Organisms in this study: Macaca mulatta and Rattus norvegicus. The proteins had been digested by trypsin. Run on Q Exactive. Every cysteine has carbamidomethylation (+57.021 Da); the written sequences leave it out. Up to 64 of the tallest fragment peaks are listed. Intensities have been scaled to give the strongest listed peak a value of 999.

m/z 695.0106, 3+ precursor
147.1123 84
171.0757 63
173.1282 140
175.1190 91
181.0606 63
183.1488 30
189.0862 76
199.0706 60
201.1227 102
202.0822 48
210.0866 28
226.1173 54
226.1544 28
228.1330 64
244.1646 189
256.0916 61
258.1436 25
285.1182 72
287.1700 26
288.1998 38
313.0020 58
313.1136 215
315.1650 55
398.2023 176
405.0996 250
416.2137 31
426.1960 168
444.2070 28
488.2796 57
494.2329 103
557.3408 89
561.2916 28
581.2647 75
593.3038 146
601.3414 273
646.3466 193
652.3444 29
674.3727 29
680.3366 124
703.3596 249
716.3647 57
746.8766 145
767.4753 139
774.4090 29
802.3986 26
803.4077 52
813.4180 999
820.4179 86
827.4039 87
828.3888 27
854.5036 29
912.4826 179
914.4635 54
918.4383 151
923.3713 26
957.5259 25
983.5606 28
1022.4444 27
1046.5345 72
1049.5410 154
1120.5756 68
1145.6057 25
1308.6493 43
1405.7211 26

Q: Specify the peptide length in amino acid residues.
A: It contains 21 residues.

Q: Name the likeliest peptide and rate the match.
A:
* ESGGLFSPSTAHVPDGALGQR (prob. 99%)

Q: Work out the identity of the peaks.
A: 175.1190 y1 | 189.0862 a2 | 199.0706 b2-18 | 202.0822 SGG internal | 228.1330 GGL internal | 256.0916 b3-18 | 313.1136 b4-18 | 315.1650 SGGL internal | 398.2023 y8-18^2 | 416.2137 a5 | 426.1960 b5-18 | 444.2070 b5 | 494.2329 PSTAH internal | 593.3038 PSTAHV internal | 601.3414 y6 | 703.3596 y14^2 | 716.3647 y7 | 746.8766 y15^2 | 813.4180 y8 | 820.4179 y16^2 | 912.4826 y9 | 1049.5410 y10 | 1120.5756 y11 | 1308.6493 y13 | 1405.7211 y14